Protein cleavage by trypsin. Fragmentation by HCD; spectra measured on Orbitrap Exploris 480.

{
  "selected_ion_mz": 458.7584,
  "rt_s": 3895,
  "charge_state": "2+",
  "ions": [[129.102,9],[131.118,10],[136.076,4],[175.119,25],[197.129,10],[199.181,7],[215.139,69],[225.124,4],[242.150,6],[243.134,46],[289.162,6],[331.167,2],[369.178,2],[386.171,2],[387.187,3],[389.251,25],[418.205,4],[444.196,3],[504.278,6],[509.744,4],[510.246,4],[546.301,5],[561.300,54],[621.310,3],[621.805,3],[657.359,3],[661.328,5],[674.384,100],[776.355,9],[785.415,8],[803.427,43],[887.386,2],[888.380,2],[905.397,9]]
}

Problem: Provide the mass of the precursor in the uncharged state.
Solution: 915.502 Da. Working: subtract the proton mass 1.00728 from the m/z, then multiply by 2.

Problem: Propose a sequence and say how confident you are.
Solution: IEIGDTIR
Conf.: 99%

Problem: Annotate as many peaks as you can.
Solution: 674.384 = y6, 215.139 = a2, 561.300 = y5, 243.134 = b2, 803.427 = y7, 389.251 = y3, 175.119 = y1, 785.415 = y7-H2O, 504.278 = y4, 225.124 = b2-H2O, 657.359 = y6-NH3, 387.187 = int(IGDT)

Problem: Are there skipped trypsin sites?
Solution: No, none.

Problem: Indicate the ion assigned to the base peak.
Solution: m/z: 674.384 | Ion: y6 | Description: the last 6 residues (IGDTIR), charge 1+

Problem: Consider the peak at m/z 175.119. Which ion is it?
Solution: The ion y1 accounts for m/z 175.119: the last residue (R), charge 1+.

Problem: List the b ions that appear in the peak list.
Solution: b2.